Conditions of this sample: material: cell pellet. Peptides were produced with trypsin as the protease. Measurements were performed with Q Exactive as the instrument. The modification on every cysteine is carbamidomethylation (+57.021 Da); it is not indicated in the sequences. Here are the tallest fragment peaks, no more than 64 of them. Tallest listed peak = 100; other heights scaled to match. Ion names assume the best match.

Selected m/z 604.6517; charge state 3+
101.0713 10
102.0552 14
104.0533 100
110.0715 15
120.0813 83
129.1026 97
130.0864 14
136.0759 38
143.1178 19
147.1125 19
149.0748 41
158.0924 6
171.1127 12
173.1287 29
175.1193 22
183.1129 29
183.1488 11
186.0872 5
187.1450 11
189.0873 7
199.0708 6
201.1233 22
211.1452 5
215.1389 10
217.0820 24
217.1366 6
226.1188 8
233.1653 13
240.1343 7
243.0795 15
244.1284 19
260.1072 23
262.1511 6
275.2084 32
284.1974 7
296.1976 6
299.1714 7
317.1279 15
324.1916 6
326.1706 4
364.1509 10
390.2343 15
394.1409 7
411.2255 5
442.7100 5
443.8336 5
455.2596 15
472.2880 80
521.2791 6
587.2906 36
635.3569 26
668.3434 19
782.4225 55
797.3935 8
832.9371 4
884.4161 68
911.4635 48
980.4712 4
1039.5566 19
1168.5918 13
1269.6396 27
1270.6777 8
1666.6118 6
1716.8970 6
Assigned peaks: 101.0713 immonium Q, 102.0552 immonium E, 104.0533 immonium M, 120.0813 immonium F, 136.0759 immonium Y, 143.1178 GL-CO internal, 158.0924 y1-NH3, 171.1127 GL internal, 173.1287 IS-CO internal, 175.1193 y1, 183.1129 IS-H2O internal, 183.1488 PI-CO internal, 186.0872 QG internal, 187.1450 LT-CO internal, 201.1233 IS internal, 211.1452 PI internal, 215.1389 LT internal, 243.0795 b2-NH3, 260.1072 b2, 262.1511 y2, 284.1974 GLL internal, 299.1714 QGL internal, 317.1279 b3, 455.2596 y4-NH3, 472.2880 y4, 521.2791 FYPI internal, 635.3569 y5, 782.4225 y6, 911.4635 y7, 1039.5566 y8, 1168.5918 y9, 1269.6396 y10
Match: MQGLLTEKEFYPISR (0.99)
Modifications: none
Calculated mass: 1810.9288 Da
Error: +2.5 ppm
Cleavages seen: 11 of 14
Neutral mass: 1810.933 Da